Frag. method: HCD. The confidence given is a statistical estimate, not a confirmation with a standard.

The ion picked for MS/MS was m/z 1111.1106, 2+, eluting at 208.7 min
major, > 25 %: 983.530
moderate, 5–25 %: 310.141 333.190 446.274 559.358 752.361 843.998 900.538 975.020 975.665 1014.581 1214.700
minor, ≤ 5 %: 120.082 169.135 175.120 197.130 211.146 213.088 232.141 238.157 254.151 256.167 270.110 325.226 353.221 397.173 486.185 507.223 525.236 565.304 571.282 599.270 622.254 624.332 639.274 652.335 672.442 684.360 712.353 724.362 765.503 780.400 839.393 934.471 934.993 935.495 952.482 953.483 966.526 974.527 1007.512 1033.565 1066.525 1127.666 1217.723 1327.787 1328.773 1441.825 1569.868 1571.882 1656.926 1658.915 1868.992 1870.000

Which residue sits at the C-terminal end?
Arginine [R].

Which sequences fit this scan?
VGVPPDSQNLSINPMLLLTGR (prob. 99%)

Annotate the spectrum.
int(VP-CO) at 169.135 | y(1)+ at 175.120 | int(VP) at 197.130 | int(PD) at 213.088 | y(2)+ at 232.141 | b(3)-H2O+ at 238.157 | int(GVP) at 254.151 | b(3)+ at 256.167 | int(PPD) at 310.141 | a(4)+ at 325.226 | y(3)+ at 333.190 | b(4)+ at 353.221 | int(PPDS) at 397.173 | y(4)+ at 446.274 | int(PPDSQ) at 525.236 | y(5)+ at 559.358 | b(6)+ at 565.304 | int(PPDSQN) at 639.274 | b(7)+ at 652.335 | y(6)+ at 672.442 | b(8)+ at 780.400 | y(8)+ at 900.538 | y(17)++ at 934.993 | y(17)++ M+1 at 935.495 | y(18)-H2O++ at 974.527 | y(18)-NH3++ at 975.020 | y(18)++ at 983.530 | b(10)+ at 1007.512 | y(9)+ at 1014.581 | y(10)+ at 1127.666 | y(11)+ at 1214.700 | y(12)+ at 1327.787 | y(13)+ at 1441.825 | y(14)+ at 1569.868 | y(15)+ at 1656.926 | y(17)+ at 1868.992 | y(17)+ M+1 at 1870.000

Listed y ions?
y1, y2, y3, y4, y5, y6, y8, y9, y10, y11, y12, y13, y14, y15, y17 and y18.

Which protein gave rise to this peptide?
Alcohol dehydrogenase 1C (ADH1C, P00326), residues 293 to 313.